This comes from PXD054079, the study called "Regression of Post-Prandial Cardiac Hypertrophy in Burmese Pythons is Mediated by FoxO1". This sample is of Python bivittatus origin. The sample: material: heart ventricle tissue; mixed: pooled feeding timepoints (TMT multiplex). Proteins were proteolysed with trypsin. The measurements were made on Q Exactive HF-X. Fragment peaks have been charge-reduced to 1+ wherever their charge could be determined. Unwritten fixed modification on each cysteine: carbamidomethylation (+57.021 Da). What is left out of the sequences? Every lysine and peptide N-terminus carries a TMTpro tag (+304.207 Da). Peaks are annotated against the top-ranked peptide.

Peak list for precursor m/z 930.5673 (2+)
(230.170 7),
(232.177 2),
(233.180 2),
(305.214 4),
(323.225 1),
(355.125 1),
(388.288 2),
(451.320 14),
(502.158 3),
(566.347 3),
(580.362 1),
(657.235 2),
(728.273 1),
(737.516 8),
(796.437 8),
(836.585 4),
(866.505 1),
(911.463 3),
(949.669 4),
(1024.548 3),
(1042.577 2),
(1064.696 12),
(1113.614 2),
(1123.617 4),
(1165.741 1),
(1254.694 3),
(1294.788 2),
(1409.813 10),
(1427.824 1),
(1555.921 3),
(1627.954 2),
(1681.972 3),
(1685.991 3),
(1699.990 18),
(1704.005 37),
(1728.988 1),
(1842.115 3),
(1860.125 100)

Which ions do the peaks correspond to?
- 305.214: intact tag
- 451.320: y1
- 566.347: y2
- 737.516: b1
- 796.437: y4
- 836.585: b2
- 911.463: y5
- 949.669: b3
- 1024.548: y6
- 1064.696: b4
- 1123.617: y7
- 1165.741: b5
- 1294.788: b6
- 1409.813: b7
- 1860.125: p

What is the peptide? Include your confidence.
{"KVLDTEDK": "99%"}

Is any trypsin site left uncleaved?
1 altogether: after K1.

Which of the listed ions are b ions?
b1, b2, b3, b4, b5, b6 and b7.